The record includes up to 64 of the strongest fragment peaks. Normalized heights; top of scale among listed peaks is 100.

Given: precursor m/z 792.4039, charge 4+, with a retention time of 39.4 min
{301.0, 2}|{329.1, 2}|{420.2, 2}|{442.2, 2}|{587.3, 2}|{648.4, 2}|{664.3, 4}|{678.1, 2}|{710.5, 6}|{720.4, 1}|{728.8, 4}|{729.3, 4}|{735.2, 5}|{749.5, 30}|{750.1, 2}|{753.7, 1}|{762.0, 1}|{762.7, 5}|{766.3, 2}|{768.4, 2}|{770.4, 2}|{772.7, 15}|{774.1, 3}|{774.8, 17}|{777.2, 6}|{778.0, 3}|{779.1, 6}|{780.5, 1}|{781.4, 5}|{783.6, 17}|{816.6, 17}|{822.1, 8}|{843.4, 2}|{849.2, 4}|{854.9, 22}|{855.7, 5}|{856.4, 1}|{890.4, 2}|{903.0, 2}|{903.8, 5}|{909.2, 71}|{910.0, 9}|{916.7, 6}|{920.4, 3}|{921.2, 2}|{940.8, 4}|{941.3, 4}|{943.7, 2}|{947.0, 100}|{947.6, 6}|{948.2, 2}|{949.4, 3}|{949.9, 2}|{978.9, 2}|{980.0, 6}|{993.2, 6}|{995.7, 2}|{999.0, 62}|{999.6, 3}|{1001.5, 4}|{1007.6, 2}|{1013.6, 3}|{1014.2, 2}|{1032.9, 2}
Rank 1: ATGVLYDYVNKYHWEHTGLTLREVSSK (0.99)
PTMs: none
Elemental formula: C144H216N38O43
Bonds covered: 9 of 26
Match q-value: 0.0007
Protein: Apolipoprotein B-100 (APOB, P04114)
Location: 4077-4103
Taxon: Homo sapiens
Fragment ions:
y14++ 822.1
y15++ 890.4
y20+++ 816.6
y21+++ 854.9
y22+++ 909.2
y23+++ 947.0
y25+++ 999.0
b15++ 920.4
b20+++ 783.6

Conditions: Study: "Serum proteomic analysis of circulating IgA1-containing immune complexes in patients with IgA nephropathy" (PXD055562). The sample material stems from Homo sapiens. Proteins were subjected to digestion with trypsin. Instrument: LTQ Orbitrap Velos. Fragment m/z values are accurate only to about 0.5.